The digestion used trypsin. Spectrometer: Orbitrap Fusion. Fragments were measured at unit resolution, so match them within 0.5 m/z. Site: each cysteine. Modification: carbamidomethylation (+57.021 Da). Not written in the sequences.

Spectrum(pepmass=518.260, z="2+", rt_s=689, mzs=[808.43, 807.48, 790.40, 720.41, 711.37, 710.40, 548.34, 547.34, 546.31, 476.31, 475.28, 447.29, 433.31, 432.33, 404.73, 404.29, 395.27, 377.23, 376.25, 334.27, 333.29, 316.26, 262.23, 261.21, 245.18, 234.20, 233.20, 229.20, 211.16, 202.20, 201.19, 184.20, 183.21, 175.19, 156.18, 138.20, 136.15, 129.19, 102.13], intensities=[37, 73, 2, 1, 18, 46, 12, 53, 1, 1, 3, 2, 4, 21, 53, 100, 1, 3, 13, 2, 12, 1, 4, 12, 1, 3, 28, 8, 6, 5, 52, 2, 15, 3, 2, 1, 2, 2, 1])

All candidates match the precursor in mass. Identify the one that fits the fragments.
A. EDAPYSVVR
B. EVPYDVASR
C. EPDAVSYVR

Answer: B, EVPYDVASR. Number of matched b and y ions: 4 for A, 9 for B and 3 for C.

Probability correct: 0.99
Fragment assignments:
y1	175.19
y2	262.23
y3	333.29
y4	432.33
y5	547.34
y6	710.40
y7	807.48
y7++	404.29
b2	229.20
b2-H2O	211.16
a1	102.13
a2	201.19
imm(Y)	136.15
y4 isotope	433.31
y5 isotope	548.34
y6 isotope	711.37
y7 isotope	808.43